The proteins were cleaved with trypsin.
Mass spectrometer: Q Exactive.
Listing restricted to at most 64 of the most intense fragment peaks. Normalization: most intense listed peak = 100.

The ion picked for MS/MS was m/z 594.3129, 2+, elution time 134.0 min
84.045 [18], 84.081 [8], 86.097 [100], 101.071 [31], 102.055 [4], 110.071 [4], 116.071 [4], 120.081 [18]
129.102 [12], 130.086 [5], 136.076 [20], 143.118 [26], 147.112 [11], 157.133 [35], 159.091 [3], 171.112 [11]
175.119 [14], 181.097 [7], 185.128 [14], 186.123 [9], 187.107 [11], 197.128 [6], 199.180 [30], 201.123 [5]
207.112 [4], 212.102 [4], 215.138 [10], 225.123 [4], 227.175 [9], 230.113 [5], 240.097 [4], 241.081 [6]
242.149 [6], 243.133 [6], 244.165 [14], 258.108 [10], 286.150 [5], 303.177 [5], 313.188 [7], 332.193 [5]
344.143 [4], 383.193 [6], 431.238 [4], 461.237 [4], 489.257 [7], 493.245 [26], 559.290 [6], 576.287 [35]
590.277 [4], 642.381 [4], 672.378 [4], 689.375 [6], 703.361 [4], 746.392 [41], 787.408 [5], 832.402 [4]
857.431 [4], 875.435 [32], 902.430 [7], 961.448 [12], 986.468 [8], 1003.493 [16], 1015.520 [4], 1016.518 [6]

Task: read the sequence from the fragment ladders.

With a charge of 2+, the precursor at m/z 594.3129 amounts to 1186.611 Da as a neutral molecule.

The y series goes from the C-terminus, and its starting value is water plus a proton (19.018):
y1 175.119: +156.101 = R
y2 303.177: +128.058 = Q
y3 489.257: +186.080 = W
y4 576.287: +87.030 = S
y5 689.375: +113.088 = L/I
y6 746.392: +57.017 = G
y7 875.435: +129.043 = E
y8 1003.493: +128.058 = Q
Intact peptide (MH+) less the final y ion: 184.13 = a mass that would fit A + L/I

Series: b; read from: N-terminus; start: a proton (1.007):
b2 185.128: +184.121 = a mass that would fit A + L/I
b3 313.188: +128.060 = Q

Sequence with mass gaps: [184.121 Da]QEGLSWQR. I and L are not distinguished.

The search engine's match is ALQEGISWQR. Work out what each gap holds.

- AL: calculated 184.121, observed 184.121
Calculated mass 1186.609 Da; observed 1186.611 Da.

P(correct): 99%
Labelled peaks: E-H2O immonium at 84.045 | L/I immonium at 86.097 | Q immonium at 101.071 | E immonium at 102.055 | internal GI-CO at 143.118 | a2 at 157.133 | W immonium at 159.091 | internal GI at 171.112 | y1 at 175.119 | b2 at 185.128 | internal IS at 201.123 | internal QE-CO at 230.113 | internal QE-H2O at 240.097 | internal LQ at 242.149 | internal QE at 258.108 | y2-NH3 at 286.150 | y2 at 303.177 | b3 at 313.188 | y3 at 489.257 | y8-H2O^2 at 493.245 | y4 at 576.287 | y5 at 689.375 | y6 at 746.392 | y7-H2O at 857.431 | y7 at 875.435 | y8-NH3 at 986.468 | y8 at 1003.493